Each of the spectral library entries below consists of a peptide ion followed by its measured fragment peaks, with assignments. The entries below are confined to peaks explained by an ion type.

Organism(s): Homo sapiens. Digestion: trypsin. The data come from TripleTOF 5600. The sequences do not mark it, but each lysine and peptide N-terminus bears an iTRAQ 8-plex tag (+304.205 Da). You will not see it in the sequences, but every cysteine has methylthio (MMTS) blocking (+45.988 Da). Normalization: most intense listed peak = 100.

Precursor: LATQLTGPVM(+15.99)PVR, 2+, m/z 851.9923
175.117  15 (y1)
354.214  9 (y3-NH3)
390.300  11 (a1)
418.297  48 (b1)
461.341  9 (a2)
489.339  26 (b2)
707.425  9 (y7-CH4SO)
718.455  6 (b4)
771.409  9 (y7)
820.000  100 (precursor-CH4SO++)
831.535  19 (b5)
872.477  14 (y8)
1150.663  13 (y11-CH4SO)
1221.705  28 (y12-CH4SO)
1285.683  10 (y12)
1332.767  4 (b10)
Match probability: 99%

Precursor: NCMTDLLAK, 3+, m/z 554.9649
104.055  14 (M immonium)
185.128  8 (internal LA)
227.175  6 (internal LL)
305.208  13 (cleaved tag)
419.254  41 (b1)
451.318  88 (y1)
522.349  100 (y2)
540.250  16 (a2)
568.252  31 (b2)
635.442  31 (y3)
699.285  13 (b3)
898.339  5 (b5-NH3)
915.351  69 (b5)
964.602  3 (y6)
1028.443  34 (b6)
Match probability: 99%

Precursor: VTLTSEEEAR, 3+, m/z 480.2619
102.056  8 (E immonium)
112.087  5 (R-NH3 immonium)
158.092  23 (y1-NH3)
171.077  12 (internal TS-H2O)
175.120  32 (y1)
187.144  21 (internal TL-CO)
189.089  14 (internal TS)
197.128  4 (internal TL-H2O)
199.073  5 (internal SE-H2O)
215.138  9 (internal TL)
217.083  14 (internal SE)
229.131  13 (y2-NH3)
231.100  5 (internal EE-CO)
241.085  12 (internal EE-H2O)
246.157  60 (y2)
259.094  12 (internal EE)
305.213  22 (cleaved tag)
375.201  23 (y3)
376.284  19 (a1)
404.281  100 (b1)
477.336  4 (a2)
486.234  5 (y4-H2O)
487.315  90 (b2-H2O)
504.241  40 (y4)
505.327  39 (b2)
600.399  11 (b3-H2O)
615.279  11 (y5-H2O)
618.411  20 (b3)
633.287  28 (y5)
701.445  6 (b4-H2O)
720.313  68 (y6)
803.367  5 (y7-H2O)
821.367  39 (y7)
Match probability: 99%

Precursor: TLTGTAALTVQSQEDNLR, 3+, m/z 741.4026
158.094  9 (y1-NH3)
173.129  19 (internal TV-CO)
175.119  31 (y1)
183.111  6 (internal TV-H2O)
197.128  12 (internal LT-H2O)
201.123  12 (internal TV)
215.139  9 (internal LT)
216.099  9 (internal QS)
228.133  10 (internal VQ)
288.202  12 (y2)
402.249  45 (y3)
486.235  8 (y8-H2O++)
486.726  7 (y8-NH3++)
491.346  6 (a2)
501.335  8 (b2-H2O)
517.273  27 (y4)
519.351  24 (b2)
602.379  10 (b3-H2O)
620.398  13 (b3)
646.325  25 (y5)
677.404  13 (b4)
757.334  7 (y6-NH3)
760.445  61 (b5-H2O)
774.388  14 (y6)
778.456  10 (b5)
831.488  13 (b6-H2O)
849.497  71 (b6)
861.407  98 (y7)
902.526  6 (b7-H2O)
920.538  100 (b7)
971.450  8 (y8-H2O)
972.447  31 (y8-NH3)
989.469  44 (y8)
1033.624  20 (b8)
1088.524  8 (y9)
1116.651  18 (b9-H2O)
1134.651  9 (b9)
1189.584  31 (y10)
1215.711  8 (b10-H2O)
1302.658  7 (y11)
Match probability: 99%

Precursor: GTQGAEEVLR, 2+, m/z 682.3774
175.119  7 (y1)
271.173  2 (y2-NH3)
288.201  1 (y2)
305.210  2 (cleaved tag)
362.234  3 (b1)
387.271  2 (y3)
463.275  2 (b2)
516.313  3 (y4)
591.331  1 (b3)
719.404  2 (b5)
773.422  1 (y7)
848.437  2 (b6)
901.485  2 (y8)
977.477  4 (b7)
1002.519  3 (y9)
1076.550  2 (b8)
1363.743  100 (precursor)
Match probability: 99%